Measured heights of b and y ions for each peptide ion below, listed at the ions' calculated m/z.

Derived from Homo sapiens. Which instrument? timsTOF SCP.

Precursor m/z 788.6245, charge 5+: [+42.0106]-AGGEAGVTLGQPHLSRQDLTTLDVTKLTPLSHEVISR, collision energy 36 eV
228.10,48 = b3
357.14,71 = b4
414.22,100 = y7(2+)
428.18,71 = b5
485.20,83 = b6
519.29,87 = y9(2+)
569.81,57 = y10(2+)
584.27,68 = b7
603.35,20 = y5
626.36,86 = y11(2+)
685.32,64 = b8
690.40,43 = y12(2+)
740.40,50 = y6
740.93,93 = y13(2+)
790.46,71 = y14(2+)
827.44,59 = y7
940.52,18 = y8
1005.57,50 = y18(2+)
1037.57,75 = y9
1119.62,47 = y20(2+)
1138.62,22 = y10
1251.71,23 = y11

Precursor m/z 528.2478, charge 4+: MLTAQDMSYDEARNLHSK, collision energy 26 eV
234.14,74 = y2
245.13,39 = b2
346.18,37 = b3
371.20,31 = y3
413.24,52 = y7(2+)
417.22,76 = b4
477.76,73 = y8(2+)
535.27,67 = y9(2+)
545.28,53 = b5
616.80,73 = y10(2+)
660.30,72 = b6
660.32,100 = y11(2+)
725.84,42 = y12(2+)
754.43,25 = y6
783.35,47 = y13(2+)
791.34,38 = b7
847.38,54 = y14(2+)
878.37,35 = b8
882.90,8 = y15(2+)
1285.51,4 = b11

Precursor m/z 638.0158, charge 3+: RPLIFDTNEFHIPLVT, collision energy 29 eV
480.33,69 = b4
685.85,53 = b11(2+)
742.39,100 = b12(2+)
742.42,51 = b6
847.46,99 = b14(2+)
896.99,34 = b15(2+)
1233.63,46 = b10

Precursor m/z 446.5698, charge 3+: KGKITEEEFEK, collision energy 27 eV
276.16,96 = y2
314.22,51 = b3
393.72,50 = b7(2+)
423.22,67 = y3
456.20,79 = y7(2+)
528.35,67 = b5
552.27,100 = y4
605.30,84 = y10(2+)
657.39,18 = b6
681.31,48 = y5
810.35,58 = y6
911.40,41 = y7
915.48,16 = b8
1062.55,26 = b9

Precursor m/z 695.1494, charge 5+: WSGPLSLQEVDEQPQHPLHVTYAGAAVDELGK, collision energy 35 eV
274.12,7 = b2
317.22,38 = y3
331.14,27 = b3
366.20,49 = y7(2+)
428.19,38 = b4
430.23,6 = y9(2+)
446.26,48 = y4
541.28,34 = b5
561.29,100 = y5
628.31,22 = b6
660.36,72 = y6
715.87,29 = y14(2+)
731.39,49 = y7
741.39,28 = b7
802.43,29 = y8
859.45,48 = y9
869.45,4 = b8
916.43,50 = b16(2+)
930.49,42 = y10
953.49,19 = y18(2+)
998.49,10 = b9
1002.02,37 = y19(2+)
1090.03,5 = b19(2+)
1093.55,26 = y11
1194.60,17 = y12